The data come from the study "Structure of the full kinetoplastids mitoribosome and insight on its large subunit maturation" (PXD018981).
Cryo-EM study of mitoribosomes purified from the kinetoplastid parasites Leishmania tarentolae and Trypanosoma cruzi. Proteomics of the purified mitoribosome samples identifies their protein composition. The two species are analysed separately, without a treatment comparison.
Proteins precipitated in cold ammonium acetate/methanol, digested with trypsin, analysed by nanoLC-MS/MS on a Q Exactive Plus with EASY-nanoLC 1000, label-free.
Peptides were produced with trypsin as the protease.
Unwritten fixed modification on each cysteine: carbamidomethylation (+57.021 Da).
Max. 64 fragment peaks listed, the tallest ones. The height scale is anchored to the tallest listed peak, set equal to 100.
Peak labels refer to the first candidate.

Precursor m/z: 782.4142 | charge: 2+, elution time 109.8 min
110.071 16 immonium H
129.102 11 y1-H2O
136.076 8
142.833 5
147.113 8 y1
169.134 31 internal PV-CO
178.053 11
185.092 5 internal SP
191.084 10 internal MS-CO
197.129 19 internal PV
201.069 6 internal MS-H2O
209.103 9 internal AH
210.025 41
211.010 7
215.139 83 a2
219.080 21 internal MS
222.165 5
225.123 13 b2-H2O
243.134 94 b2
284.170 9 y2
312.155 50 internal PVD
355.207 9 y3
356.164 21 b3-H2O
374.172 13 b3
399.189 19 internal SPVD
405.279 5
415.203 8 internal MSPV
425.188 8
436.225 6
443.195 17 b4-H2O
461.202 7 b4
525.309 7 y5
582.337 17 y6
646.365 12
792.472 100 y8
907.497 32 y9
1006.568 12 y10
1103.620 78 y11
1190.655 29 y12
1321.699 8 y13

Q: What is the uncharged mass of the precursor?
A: 1562.814 Da, calculated as (m/z − 1.00728) × 2.

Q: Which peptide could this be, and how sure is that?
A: ELMSPVDPLGGLAHK
P(correct): 99%

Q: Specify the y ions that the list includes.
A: y1, y2, y3, y5, y6, y8, y9, y10, y11, y12 and y13.

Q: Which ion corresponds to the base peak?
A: The identity of the m/z 792.472 peak is y8: the last 8 residues (PLGGLAHK), charge 1+.

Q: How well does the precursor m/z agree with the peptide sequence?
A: Using the theoretical m/z of 782.4136, one obtains an error of +0.8 ppm.